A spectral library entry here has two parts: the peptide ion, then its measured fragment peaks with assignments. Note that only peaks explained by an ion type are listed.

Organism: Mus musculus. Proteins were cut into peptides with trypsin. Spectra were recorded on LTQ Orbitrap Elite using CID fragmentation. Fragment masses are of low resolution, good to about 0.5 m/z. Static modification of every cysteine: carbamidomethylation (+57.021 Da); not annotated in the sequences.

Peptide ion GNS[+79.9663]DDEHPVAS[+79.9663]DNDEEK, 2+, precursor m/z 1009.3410
BEGIN PEAKS
mass=471.12, height=1 b5-H3PO4
mass=634.24, height=2 y5
mass=737.20, height=1 b7-H3PO4
mass=835.09, height=4 b7
mass=836.11, height=1 b7+i
mass=840.38, height=3 y14^2
mass=874.97, height=2 y15-H3PO4^2
mass=889.30, height=2 y8-H3PO4
mass=960.41, height=100 parent-H3PO4^2
mass=1183.35, height=3 y10
mass=1184.35, height=1 y10+i
END PEAKS
Confidence in the match: confident, 99%

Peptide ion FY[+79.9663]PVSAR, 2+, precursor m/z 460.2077
BEGIN PEAKS
mass=333.11, height=6 y3
mass=363.05, height=9 a2
mass=386.75, height=2 y6^2
mass=391.04, height=72 b2
mass=392.02, height=17 b2+i
mass=451.34, height=17 parent-H2O^2
mass=529.25, height=100 y5
mass=530.20, height=33 y5+i
mass=569.24, height=6 b4-H2O
mass=587.16, height=4 b4
mass=588.14, height=1 b4+i
mass=772.29, height=3 y6
END PEAKS
Confidence in the match: confident, 99%